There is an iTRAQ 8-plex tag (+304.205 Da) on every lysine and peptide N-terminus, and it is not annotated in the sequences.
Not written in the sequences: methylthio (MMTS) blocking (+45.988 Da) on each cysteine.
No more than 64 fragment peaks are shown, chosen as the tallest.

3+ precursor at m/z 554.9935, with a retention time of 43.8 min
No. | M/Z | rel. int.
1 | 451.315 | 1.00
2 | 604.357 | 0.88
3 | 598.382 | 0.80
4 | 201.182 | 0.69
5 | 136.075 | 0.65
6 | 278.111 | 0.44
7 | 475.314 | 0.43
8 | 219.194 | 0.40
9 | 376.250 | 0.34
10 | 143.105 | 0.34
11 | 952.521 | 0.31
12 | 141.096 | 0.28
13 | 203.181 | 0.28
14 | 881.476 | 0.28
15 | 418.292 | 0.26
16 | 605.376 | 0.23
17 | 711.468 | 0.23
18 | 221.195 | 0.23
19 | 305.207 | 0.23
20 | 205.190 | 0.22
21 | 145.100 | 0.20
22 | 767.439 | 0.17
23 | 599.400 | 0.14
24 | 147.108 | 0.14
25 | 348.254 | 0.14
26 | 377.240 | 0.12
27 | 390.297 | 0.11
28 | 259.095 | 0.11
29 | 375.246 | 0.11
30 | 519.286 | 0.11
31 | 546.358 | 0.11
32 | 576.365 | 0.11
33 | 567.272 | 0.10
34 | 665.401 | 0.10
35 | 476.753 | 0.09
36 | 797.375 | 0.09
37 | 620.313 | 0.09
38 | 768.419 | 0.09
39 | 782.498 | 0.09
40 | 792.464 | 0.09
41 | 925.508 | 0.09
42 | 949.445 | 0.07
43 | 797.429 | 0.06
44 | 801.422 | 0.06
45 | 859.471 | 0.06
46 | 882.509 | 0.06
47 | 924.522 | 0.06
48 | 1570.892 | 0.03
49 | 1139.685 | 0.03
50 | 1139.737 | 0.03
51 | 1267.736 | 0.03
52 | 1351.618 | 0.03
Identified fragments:
ion	m/z
y1 +K	451.315
y2 +F	598.382
y3 +L	711.468
y4 +A	782.498
b1 +A	376.250
b2 +V	475.314
b3 +E	604.357
b4 +Y	767.439
b5 +N	881.476
b6 +A	952.521
a1	348.254
a3	576.365
int YN	278.111
imm Y	136.075
Proposed peptide: AVEYNALFK
Assignment confidence: confident
Chemical formula: C64[13C]14H123N17[15N]2O20
Calculated mass: 1661.9602 Da
Precursor error: -0.9 ppm
From protein: AP-1 complex subunit gamma-1 (AP1G1, O43747)
Position in protein: 563-571
Order not fixed by the main ion series: none

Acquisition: Species: Homo sapiens. Experimental condition: strain: Calu-3; material: cells. The digestion used trypsin. MS instrument: TripleTOF 5600.